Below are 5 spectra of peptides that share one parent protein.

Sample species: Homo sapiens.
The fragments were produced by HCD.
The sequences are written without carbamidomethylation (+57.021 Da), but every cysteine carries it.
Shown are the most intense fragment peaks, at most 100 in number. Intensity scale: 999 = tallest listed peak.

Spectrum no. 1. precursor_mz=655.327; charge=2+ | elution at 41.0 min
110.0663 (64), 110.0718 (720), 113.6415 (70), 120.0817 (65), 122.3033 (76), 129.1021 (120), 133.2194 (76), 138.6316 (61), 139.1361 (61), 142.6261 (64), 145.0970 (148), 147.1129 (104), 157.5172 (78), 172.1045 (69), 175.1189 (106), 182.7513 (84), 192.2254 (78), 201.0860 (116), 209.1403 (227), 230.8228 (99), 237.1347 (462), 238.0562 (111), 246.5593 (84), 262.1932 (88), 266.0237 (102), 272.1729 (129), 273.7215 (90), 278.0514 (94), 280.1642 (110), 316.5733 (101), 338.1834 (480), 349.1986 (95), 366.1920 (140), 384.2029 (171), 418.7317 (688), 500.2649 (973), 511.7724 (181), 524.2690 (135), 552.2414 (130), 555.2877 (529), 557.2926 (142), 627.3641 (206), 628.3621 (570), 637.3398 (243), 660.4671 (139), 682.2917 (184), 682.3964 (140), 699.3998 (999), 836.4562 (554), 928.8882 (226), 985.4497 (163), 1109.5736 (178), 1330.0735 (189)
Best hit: AESWHAKPMPR, probability 99%
Marked peaks: y6 = 699.3998, y4 = 500.2649, imm(H) = 110.0718, y7++ = 418.7317, y5 = 628.3621, y7 = 836.4562, y9++ = 555.2877, b6 = 682.2917, y8++ = 511.7724, y9 = 1109.5736, y2 = 272.1729, b2 = 201.0860, y1 = 175.1189

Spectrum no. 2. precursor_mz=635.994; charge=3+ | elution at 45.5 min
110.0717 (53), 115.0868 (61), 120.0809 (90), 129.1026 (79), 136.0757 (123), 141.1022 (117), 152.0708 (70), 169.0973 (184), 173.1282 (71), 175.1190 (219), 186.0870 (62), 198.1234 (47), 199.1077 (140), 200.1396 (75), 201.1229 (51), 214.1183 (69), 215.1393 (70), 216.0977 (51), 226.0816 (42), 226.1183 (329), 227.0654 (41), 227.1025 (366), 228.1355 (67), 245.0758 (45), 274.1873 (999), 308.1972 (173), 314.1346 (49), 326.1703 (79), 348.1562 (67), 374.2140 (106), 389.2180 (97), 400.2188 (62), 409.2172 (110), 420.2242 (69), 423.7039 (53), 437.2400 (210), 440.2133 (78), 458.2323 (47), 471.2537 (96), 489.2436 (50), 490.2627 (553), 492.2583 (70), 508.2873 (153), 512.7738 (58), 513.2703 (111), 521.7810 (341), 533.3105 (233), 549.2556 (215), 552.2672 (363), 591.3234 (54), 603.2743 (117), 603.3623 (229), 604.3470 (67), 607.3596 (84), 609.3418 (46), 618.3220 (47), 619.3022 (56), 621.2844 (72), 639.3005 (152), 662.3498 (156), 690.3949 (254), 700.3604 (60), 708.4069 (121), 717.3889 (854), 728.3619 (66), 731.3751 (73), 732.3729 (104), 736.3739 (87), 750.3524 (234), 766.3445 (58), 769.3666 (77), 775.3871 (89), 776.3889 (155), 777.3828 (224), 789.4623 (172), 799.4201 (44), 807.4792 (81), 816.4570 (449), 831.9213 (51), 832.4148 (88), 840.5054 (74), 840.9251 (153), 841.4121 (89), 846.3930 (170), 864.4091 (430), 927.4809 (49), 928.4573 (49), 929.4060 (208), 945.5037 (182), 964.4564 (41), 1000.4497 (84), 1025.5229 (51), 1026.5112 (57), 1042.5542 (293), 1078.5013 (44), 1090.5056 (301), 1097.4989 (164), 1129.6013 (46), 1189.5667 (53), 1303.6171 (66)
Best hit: PQPPIEDSPEVNITDVR, probability 99%
Marked peaks: y2 = 274.1873, y6 = 717.3889, y4 = 490.2627, y7 = 816.4570, b8 = 864.4091, internal PE = 227.1025, internal PPIED = 552.2672, y9++ = 521.7810, b2 = 226.1183, b10 = 1090.5056, y9 = 1042.5542, b5 = 533.3105, b7 = 777.3828, y1 = 175.1190, internal PPIE = 437.2400, y8 = 945.5037, internal PPI = 308.1972, b8-H2O = 846.3930, b6 = 662.3498, y15++ = 840.9251, internal PPIEDS = 639.3005, internal PE-CO = 199.1077, y9-NH3++ = 513.2703, y3 = 389.2180, y15-NH3++ = 832.4148, internal PEV = 326.1703, internal PEVN = 440.2133, internal NI-CO = 200.1396, internal IT = 215.1393, internal VN = 214.1183, b4 = 420.2242, internal NI = 228.1355, b12 = 1303.6171, y7-NH3++ = 400.2188, y6-NH3 = 700.3604, y9-H2O++ = 512.7738, b11 = 1189.5667, y15-H2O++ = 831.9213, y9-NH3 = 1025.5229, y8-H2O = 927.4809, internal SPE = 314.1346, a2 = 198.1234, internal ED = 245.0758, internal ED-H2O = 227.0654

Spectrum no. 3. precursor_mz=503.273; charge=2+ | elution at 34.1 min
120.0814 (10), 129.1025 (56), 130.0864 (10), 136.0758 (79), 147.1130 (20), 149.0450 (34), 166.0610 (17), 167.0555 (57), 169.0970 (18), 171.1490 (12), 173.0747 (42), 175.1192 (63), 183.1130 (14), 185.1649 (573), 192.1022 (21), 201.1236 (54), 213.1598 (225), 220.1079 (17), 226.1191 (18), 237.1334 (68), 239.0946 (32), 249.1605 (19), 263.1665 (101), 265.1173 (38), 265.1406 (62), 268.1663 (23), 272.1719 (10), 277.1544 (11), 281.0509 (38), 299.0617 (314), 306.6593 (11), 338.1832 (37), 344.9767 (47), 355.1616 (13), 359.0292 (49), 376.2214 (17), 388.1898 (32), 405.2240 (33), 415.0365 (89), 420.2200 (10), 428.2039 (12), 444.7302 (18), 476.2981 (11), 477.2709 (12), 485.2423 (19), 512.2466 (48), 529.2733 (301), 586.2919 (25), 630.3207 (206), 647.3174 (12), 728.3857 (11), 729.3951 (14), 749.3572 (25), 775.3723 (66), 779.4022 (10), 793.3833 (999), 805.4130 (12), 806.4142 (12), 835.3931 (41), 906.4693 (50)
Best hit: VIYTPQER, probability 99%
Marked peaks: y6 = 793.3833, a2 = 185.1649, y4 = 529.2733, b2 = 213.1598, y5 = 630.3207, imm(Y) = 136.0758, y6-H2O = 775.3723, y1 = 175.1192, y4++ = 265.1406, y7 = 906.4693, y4-NH3 = 512.2466, internal YT = 265.1173, y6-H2O++ = 388.1898, internal IY-CO = 249.1605, internal PQ = 226.1191, y7-H2O++ = 444.7302, b3 = 376.2214, internal PQE = 355.1616, b4 = 477.2709, y5-H2O++ = 306.6593, internal IY = 277.1544

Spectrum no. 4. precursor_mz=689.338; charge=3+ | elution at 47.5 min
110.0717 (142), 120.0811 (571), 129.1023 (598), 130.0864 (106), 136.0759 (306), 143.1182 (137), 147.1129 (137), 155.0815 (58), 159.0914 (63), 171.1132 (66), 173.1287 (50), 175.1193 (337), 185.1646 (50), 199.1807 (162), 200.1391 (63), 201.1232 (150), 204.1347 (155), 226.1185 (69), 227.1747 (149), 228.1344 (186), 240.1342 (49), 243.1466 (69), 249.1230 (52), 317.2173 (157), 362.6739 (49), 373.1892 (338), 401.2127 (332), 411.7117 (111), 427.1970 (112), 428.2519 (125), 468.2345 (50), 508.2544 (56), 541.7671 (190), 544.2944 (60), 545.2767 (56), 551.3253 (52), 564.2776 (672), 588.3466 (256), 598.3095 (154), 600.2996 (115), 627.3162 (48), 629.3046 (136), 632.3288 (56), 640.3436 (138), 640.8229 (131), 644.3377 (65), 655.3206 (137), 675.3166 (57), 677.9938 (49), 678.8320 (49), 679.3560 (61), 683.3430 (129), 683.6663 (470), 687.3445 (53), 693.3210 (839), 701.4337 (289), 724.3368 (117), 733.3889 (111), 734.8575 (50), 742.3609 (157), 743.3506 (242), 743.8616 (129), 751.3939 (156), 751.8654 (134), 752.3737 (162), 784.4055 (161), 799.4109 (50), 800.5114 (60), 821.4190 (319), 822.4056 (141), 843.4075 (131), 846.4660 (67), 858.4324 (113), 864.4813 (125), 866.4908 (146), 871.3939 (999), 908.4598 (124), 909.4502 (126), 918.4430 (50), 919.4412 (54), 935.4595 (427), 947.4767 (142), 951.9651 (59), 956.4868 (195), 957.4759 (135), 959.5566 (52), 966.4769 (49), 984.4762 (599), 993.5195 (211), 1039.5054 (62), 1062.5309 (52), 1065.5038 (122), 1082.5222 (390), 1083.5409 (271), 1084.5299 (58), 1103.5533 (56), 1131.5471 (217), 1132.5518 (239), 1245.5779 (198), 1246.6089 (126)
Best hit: RYSTFSEIFNKEYPER, probability 99%
Marked peaks: b7 = 871.3939, y5 = 693.3210, y4 = 564.2776, b8 = 984.4762, imm(F) = 120.0811, prec-NH3+++ = 683.6663, y7 = 935.4595, y8 = 1082.5222, y1 = 175.1193, y3 = 401.2127, y6 = 821.4190, imm(Y) = 136.0759, b12-NH3++ = 743.3506, b9 M+1 = 1132.5518, b9 = 1131.5471, b10 = 1245.5779, a8 = 956.4868, y8++ = 541.7671, b12++ M+1 = 752.3737, b6 = 742.3609, y9++ = 598.3095, b5 = 655.3206, b12++ = 751.8654, prec-H2O+++ = 683.3430, y8-NH3 = 1065.5038, b6-H2O = 724.3368, b7-H2O++ = 427.1970, internal NK = 243.1466, y5-H2O = 675.3166, b4 = 508.2544, a9 = 1103.5533, y7-NH3 M+1 = 919.4412, b11++ = 687.3445, internal TF = 249.1230, y7-NH3 = 918.4430, y7++ = 468.2345, b8-H2O = 966.4769, b11-NH3++ = 678.8320, b6-H2O++ = 362.6739

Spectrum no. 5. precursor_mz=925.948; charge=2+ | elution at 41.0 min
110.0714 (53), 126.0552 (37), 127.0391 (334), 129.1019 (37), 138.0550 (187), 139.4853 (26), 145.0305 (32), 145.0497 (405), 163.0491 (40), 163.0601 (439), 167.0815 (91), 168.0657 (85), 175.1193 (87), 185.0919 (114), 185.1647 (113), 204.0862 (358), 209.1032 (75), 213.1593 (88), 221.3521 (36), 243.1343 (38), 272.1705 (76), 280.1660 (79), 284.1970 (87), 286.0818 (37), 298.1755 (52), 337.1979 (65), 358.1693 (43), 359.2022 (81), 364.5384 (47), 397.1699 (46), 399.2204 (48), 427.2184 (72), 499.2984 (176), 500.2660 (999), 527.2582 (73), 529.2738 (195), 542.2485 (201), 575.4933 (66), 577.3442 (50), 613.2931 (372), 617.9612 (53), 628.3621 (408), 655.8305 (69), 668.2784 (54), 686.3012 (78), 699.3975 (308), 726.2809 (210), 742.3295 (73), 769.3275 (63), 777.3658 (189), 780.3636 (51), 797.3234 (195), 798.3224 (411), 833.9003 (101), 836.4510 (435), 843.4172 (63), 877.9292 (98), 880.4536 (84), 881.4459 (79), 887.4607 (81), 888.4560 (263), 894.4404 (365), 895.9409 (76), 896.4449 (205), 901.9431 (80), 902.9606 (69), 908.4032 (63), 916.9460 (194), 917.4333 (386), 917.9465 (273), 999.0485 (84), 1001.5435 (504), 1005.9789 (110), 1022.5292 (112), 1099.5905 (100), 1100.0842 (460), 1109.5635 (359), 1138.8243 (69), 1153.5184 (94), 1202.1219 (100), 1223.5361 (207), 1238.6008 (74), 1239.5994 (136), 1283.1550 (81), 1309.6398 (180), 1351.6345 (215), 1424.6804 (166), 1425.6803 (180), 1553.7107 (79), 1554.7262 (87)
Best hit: PSIEDAESWHAKPMPR, probability 99%
Marked peaks: y4 = 500.2660, y7 = 836.4510, y5 = 628.3621, prec-NH3++ = 917.4333, b6 = 613.2931, y9 = 1109.5635, y6 = 699.3975, b12 = 1351.6345, b11 = 1223.5361, b5 = 542.2485, prec-H2O++ = 916.9460, y13++ = 777.3658, y12 M+1 = 1425.6803, y11 = 1309.6398, y12 = 1424.6804, b2 = 185.0919, y8 = 1022.5292, y14++ = 833.9003, b2-H2O = 167.0815, y13 M+1 = 1554.7262, y1 = 175.1193, b3-H2O = 280.1660, y13 = 1553.7107, y2 = 272.1705, internal HA = 209.1032, y10 = 1238.6008, b7 = 742.3295, b4 = 427.2184, internal HAK = 337.1979, imm(H) = 110.0714, b3 = 298.1755, internal IE = 243.1343

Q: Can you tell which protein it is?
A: Transketolase-like protein 1 (TKTL1, P51854).

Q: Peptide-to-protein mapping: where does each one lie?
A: PSIEDAESWHAKPMPR (223-238), AESWHAKPMPR (228-238), PQPPIEDSPEVNITDVR (260-276), RYSTFSEIFNKEYPER (317-332), VIYTPQER (453-460).

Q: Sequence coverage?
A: Of 596 residues, they cover 57 (10%).